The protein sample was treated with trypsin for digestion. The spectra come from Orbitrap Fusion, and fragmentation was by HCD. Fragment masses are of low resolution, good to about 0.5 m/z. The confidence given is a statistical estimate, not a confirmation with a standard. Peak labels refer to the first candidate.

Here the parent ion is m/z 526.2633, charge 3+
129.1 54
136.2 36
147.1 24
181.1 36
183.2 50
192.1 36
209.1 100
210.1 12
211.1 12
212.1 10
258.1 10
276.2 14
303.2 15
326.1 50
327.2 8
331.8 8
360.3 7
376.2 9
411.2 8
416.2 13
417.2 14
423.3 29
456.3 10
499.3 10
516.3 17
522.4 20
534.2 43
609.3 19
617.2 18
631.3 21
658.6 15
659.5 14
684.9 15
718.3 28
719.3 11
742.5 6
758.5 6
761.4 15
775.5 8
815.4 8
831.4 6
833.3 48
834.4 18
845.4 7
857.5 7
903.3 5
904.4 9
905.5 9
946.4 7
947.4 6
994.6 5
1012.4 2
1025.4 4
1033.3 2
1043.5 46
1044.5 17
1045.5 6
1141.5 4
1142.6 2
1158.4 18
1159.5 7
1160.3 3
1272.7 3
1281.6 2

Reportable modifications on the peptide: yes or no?
No.

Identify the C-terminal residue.
Lysine, i.e. K.

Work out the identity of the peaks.
y1 +K	147.1
y2 +E	276.2
y3 +F	423.3
y5 +GH	617.2
y6 +T	718.3
y7 +D	833.3
y7++	417.2
y8 +I	946.4
y9 +P	1043.5
y9++	522.4
y10 +D	1158.4
y12++ +PL	684.9
b2 +AH	209.1
b5 +PLD	534.2
b6 +P	631.3
y1-H2O	129.1
y2-H2O	258.1
y7-H2O	815.4
y9-H2O	1025.4
y10-NH3	1141.5
b5-H2O	516.3
a2	181.1
y6 13C	719.3
y7 13C	834.4
y9 13C	1044.5
y10-NH3 13C	1142.6
y10 13C	1159.5

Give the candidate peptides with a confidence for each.
AHPLDPIDTGHFEK [confident, 99%]

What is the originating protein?
Glutamine--tRNA ligase (XELAEV_18025932mg, A0A974HMJ7), residues 95 to 108 (other genes whose proteins hold it: 1).

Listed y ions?
y1, y2, y3, y5, y6, y7, y8, y9, y10 and y12.

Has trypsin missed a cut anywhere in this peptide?
None.

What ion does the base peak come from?
The peak at m/z 209.1 is the ion b2, which here means the first 2 residues (AH), charge 1+.